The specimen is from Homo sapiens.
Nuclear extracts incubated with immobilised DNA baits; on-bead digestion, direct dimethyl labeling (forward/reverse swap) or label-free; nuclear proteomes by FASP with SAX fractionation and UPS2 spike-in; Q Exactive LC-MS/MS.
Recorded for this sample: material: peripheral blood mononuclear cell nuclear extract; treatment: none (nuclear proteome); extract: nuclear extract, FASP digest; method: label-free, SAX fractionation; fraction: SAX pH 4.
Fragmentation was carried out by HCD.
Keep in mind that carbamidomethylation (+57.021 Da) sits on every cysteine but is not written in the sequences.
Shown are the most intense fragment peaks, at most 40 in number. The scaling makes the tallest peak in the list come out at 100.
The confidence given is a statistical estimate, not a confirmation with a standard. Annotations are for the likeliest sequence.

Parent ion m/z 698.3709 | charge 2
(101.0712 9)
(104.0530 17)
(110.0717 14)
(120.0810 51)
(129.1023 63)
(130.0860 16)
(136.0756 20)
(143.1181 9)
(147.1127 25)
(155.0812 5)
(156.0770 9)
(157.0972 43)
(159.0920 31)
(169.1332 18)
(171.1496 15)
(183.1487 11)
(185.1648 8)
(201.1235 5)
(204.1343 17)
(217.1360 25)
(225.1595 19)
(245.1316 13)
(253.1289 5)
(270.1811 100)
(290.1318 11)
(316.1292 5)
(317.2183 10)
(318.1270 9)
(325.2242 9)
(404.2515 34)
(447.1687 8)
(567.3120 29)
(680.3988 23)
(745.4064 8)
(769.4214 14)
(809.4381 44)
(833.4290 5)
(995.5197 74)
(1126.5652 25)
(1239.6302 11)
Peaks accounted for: 147.1127 (y1 +K) | 204.1343 (y2 +G) | 317.2183 (y3 +L) | 404.2515 (y4 +S) | 567.3120 (y5 +Y) | 680.3988 (y6 +I) | 809.4381 (y7 +E) | 995.5197 (y8 +W) | 1126.5652 (y9 +M) | 157.0972 (b2 +GV) | 270.1811 (b3 +L) | 130.0860 (y1-NH3) | 129.1023 (a2) | 201.1235 (internal-SL) | 217.1360 (internal-LM-CO) | 245.1316 (internal-LM) | 290.1318 (internal-MW-CO) | 316.1292 (internal-WE) | 318.1270 (internal-MW) | 447.1687 (internal-MWE) | 104.0530 (imm M) | 136.0756 (imm Y) | 159.0920 (imm W)
Putative peptide: GVLMWEIYSLGK (99%)
Mods: none; Molecular formula: C66H102N14O17S; Calculated monoisotopic mass: 1394.7268 Da; Mass error: +0.3 ppm; Backbone bonds with an ion: 10 of 11; Protein's organism: Homo sapiens; Stretches of unproven order: G1-V2